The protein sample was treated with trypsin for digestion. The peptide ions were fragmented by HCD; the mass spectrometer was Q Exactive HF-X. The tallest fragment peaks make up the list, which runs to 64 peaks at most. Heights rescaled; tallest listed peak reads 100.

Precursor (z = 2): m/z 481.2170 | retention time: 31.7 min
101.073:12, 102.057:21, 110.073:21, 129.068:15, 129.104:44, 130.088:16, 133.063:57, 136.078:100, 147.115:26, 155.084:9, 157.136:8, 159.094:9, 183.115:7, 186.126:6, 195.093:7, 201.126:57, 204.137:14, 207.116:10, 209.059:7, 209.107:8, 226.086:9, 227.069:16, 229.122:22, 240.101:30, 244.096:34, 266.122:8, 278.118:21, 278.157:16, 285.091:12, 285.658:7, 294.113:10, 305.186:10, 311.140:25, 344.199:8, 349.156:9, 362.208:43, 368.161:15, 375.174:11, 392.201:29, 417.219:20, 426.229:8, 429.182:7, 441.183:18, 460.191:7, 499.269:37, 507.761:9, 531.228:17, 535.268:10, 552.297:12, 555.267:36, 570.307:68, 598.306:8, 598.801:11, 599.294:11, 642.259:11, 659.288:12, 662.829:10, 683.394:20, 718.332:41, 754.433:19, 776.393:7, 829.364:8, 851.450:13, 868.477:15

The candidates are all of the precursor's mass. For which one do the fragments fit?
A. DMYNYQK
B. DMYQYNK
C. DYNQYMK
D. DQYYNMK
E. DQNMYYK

D, which is DQYYNMK.

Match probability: 99%
Peak assignments:
m/z 147.115: y1+
m/z 278.157: y2+
m/z 392.201: y3+
m/z 555.267: y4+
m/z 718.332: y5+
m/z 244.096: b2+
m/z 129.104: y1-H2O+
m/z 130.088: y1-NH3+
m/z 375.174: y3-NH3+
m/z 829.364: y6-NH3+
m/z 226.086: b2-H2O+
m/z 227.069: b2-NH3+
m/z 441.183: internal-YYN
m/z 101.073: imm Q
m/z 136.078: imm Y